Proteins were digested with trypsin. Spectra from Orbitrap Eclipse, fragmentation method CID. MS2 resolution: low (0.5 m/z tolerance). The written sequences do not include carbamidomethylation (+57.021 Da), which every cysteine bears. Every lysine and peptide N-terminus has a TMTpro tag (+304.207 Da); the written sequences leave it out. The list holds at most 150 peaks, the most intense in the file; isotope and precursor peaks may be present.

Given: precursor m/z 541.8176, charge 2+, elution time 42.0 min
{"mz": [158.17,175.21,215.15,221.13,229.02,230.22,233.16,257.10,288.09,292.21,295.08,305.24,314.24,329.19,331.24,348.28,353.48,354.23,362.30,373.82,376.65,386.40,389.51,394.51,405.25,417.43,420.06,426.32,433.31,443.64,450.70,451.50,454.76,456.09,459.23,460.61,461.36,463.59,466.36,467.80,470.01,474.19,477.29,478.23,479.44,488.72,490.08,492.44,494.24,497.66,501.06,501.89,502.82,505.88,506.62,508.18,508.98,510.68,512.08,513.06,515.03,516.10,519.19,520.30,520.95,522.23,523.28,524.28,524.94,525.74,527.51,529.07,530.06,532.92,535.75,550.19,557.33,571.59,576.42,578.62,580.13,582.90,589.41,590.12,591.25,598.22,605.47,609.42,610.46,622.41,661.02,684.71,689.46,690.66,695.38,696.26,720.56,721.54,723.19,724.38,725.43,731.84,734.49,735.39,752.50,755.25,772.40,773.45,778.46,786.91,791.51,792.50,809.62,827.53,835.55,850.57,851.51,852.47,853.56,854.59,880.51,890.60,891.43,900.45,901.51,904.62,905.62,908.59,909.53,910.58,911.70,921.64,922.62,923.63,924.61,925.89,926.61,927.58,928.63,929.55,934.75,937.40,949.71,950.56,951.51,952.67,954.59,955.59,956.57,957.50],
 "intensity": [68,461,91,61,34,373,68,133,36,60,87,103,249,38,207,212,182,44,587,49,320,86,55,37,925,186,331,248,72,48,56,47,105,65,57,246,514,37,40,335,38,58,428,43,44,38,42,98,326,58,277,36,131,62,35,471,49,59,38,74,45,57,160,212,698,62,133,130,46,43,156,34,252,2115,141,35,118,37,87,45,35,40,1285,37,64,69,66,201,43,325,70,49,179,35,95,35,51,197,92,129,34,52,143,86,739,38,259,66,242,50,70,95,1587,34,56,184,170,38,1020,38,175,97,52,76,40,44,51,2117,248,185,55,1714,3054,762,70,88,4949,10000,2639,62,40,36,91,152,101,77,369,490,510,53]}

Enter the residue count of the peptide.
Peptide length = 7 residues.

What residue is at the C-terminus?
It is arginine (R).

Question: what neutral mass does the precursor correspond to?
It comes to 1081.621 Da, via (m/z − 1.00728) × 2.

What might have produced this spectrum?
1) GVQYGVR, near certain, 99%

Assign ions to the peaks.
175.21 [y1]; 331.24 [y3]; 494.24 [y4]; 622.41 [y5]; 362.30 [b1]; 461.36 [b2]; 589.41 [b3]; 752.50 [b4]; 809.62 [b5]; 908.59 [b6]; 314.24 [y3-NH3]; 477.29 [y4-NH3]; 532.92 [parent-H2O^2]; 478.23 [y4-NH3 13C]; 909.53 [b6 13C]